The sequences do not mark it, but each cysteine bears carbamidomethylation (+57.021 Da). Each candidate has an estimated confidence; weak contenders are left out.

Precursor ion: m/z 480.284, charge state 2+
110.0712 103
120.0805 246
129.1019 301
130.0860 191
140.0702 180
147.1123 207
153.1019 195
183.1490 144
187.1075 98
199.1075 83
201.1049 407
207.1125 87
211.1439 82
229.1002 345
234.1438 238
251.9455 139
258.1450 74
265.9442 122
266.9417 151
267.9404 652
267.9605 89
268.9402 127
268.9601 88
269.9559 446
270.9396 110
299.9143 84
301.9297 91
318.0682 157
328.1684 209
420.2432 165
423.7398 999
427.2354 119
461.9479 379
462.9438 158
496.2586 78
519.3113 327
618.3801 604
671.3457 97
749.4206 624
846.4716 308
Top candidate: IPMVVSVSK [very high, 99%]
Modifications: none | Calculated monoisotopic mass: 958.5521 Da | Cleavages seen: 7 of 8 | Precursor neutral mass: 958.553 Da | Residues the ladder does not order: S6-V7
Peak identities: y1-H2O (129.1019) | y1-NH3 (130.0860) | y1 (147.1123) | a2 (183.1490) | internal-VS (187.1075) | internal-PM-CO (201.1049) | b2 (211.1439) | internal-PM (229.1002) | y2 (234.1438) | internal-PMV (328.1684) | y4 (420.2432) | y8²⁺ (423.7398) | internal-PMVV (427.2354) | y5 (519.3113) | y6 (618.3801) | y7 (749.4206) | y8 (846.4716)

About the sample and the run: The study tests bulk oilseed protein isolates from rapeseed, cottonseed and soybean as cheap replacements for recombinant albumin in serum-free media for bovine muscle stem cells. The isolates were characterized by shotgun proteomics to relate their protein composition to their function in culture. Experimental condition: organism: Brassica napus; material: rapeseed protein isolate; extract: alkaline extraction, acid precipitation, soluble at pH 7.2, ultrafiltration 3 kDa. Proteolytic enzyme: trypsin. Spectra were acquired by HCD fragmentation; the instrument was Orbitrap Exploris 480.